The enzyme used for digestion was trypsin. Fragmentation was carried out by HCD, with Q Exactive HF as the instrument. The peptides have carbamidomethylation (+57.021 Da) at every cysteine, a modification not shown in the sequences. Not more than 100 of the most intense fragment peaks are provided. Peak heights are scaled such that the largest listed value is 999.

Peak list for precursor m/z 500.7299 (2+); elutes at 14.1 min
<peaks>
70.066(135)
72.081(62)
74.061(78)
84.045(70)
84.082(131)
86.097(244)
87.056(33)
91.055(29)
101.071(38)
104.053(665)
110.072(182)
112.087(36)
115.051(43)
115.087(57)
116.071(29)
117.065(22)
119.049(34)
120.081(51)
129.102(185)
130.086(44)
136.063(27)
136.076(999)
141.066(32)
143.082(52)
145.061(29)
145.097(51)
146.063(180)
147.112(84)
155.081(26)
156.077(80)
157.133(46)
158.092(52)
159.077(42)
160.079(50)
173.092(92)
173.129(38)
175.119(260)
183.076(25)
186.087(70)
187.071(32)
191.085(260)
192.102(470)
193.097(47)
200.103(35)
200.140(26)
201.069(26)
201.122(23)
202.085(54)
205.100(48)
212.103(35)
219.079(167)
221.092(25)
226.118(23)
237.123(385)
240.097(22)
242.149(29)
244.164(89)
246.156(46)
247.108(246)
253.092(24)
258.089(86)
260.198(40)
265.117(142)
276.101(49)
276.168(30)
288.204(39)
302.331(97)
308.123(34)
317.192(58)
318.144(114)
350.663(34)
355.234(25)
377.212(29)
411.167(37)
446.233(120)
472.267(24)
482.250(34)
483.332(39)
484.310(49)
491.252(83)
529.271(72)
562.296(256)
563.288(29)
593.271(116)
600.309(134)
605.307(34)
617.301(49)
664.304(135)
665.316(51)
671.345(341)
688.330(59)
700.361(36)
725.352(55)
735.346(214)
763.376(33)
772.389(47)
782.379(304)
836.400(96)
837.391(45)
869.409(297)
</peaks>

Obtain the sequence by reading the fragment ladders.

The precursor appears at m/z 500.7299 with charge 2+; its neutral mass is 999.445 Da.

y series from the C-terminal end, starting value H2O + H+ (19.018):
y1 175.119: +156.101 = R
y2 276.168: +101.049 = T
y3 377.212: +101.044 = T
y4 491.252: +114.040 = N
y5 562.296: +71.044 = A
y6 725.352: +163.056 = Y
y7 782.379: +57.027 = G
y8 869.409: +87.030 = S
Mass difference, last y ion to MH+: 131.04 = M

b ions: N-terminus first, starting mass one proton (1.007):
b2 219.079: +218.072 = possibly A + M(+15.99), or M + S (order not shown)
b3 276.101: +57.022 = G

With a calculated mass of 999.444 Da, MSGYANTTR is the matched peptide.

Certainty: 99%
Peak labels:
immonium Y: 136.076
immonium M: 104.053
y4-18^2+: 237.123
y7: 782.379
y8: 869.409
y1: 175.119
a2: 191.085
y5: 562.296
b2: 219.079
b3-18: 258.089
y4: 491.252
immonium T: 74.061
y6: 725.352
y1-17: 158.092
b3: 276.101
immonium R-17: 112.087
internal SGY: 308.123
immonium N: 87.056
y2: 276.168
y3: 377.212
b2-18: 201.069
Probably mixed in: YTAAM[Oxidation]EAAR, 2+, precursor 500.23. Ions: y2 246.156, b2 265.117, y3 317.192, y4 446.233, y5 593.271, y6 664.304, y7 735.346